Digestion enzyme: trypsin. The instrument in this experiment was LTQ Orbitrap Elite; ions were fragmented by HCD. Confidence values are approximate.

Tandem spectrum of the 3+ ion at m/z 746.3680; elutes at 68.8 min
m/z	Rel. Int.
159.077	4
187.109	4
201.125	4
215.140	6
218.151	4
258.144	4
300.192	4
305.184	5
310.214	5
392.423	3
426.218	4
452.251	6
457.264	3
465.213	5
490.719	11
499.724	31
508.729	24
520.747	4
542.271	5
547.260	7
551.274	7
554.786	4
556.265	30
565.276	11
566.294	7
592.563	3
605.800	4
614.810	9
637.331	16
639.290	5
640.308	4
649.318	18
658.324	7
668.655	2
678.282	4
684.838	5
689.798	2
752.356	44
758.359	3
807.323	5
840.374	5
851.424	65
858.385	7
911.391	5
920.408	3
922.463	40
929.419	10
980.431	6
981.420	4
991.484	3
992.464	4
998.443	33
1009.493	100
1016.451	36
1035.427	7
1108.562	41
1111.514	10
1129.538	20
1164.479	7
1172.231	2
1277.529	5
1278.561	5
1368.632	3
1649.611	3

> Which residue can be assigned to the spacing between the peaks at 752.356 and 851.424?
The difference is 99.068, which corresponds to valine (V), residue mass 99.068.

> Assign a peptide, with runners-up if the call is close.
EEDKNELASIVSAVDANFSAK (0.99)

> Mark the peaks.
159.077 → int AS
187.109 → int VS
201.125 → y2-NH3
218.151 → y2
258.144 → int VSA
300.192 → int SIV
305.184 → y3
426.218 → y8++
452.251 → y4
465.213 → b8++
499.724 → b9-H2O++
508.729 → b9++
554.786 → y11++
556.265 → b10-H2O++
565.276 → b10++
566.294 → y5
605.800 → b11-H2O++
614.810 → b11++
637.331 → y6
649.318 → b12-H2O++
658.324 → b12++
684.838 → b13-H2O++
752.356 → y7
840.374 → b7-H2O
851.424 → y8
858.385 → b7
922.463 → y9
929.419 → b8
991.484 → y10-H2O
992.464 → y10-NH3
998.443 → b9-H2O
1009.493 → y10
1016.451 → b9
1108.562 → y11
1111.514 → b10-H2O
1129.538 → b10
Likely interfering peptide: LTLEDLEDSWDR, charge 2, m/z 746.35; its peaks: b2 215.140, b4 457.264, y5 678.282, y6 807.323, y7 920.408, y9 1164.479